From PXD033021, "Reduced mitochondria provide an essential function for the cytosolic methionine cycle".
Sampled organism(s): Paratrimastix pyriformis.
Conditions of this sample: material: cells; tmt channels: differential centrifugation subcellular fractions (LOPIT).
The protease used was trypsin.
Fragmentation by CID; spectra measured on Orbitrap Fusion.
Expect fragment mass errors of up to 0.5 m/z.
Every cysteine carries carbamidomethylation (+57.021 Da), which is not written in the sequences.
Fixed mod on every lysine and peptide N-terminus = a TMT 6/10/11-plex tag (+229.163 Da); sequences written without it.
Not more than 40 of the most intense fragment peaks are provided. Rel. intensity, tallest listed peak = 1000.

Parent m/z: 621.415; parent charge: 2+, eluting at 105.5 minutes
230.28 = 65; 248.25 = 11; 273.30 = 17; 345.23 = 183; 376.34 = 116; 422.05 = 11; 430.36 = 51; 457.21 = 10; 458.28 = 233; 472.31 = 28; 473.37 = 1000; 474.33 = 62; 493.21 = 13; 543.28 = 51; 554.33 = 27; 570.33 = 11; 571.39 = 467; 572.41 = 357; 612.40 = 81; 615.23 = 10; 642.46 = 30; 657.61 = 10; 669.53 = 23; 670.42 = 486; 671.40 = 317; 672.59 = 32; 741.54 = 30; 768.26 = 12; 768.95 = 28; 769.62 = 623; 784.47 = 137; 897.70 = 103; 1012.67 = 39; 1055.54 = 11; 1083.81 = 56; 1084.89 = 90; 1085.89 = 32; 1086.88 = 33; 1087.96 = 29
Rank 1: DLLVVPK (99%)
Modified residues: only the fixed ones
Intensity explained: 74%
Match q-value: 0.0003
Protein's organism: Paratrimastix pyriformis
Stretches of unproven order: none
Annotation: 376.34 (y1), 473.37 (y2), 784.47 (y5), 897.70 (y6), 345.23 (b1), 458.28 (b2), 571.39 (b3), 670.42 (b4), 769.62 (b5), 430.36 (a2), 543.28 (a3), 642.46 (a4), 741.54 (a5), 612.40 (prec-H2O^2), 474.33 (y2 isotope)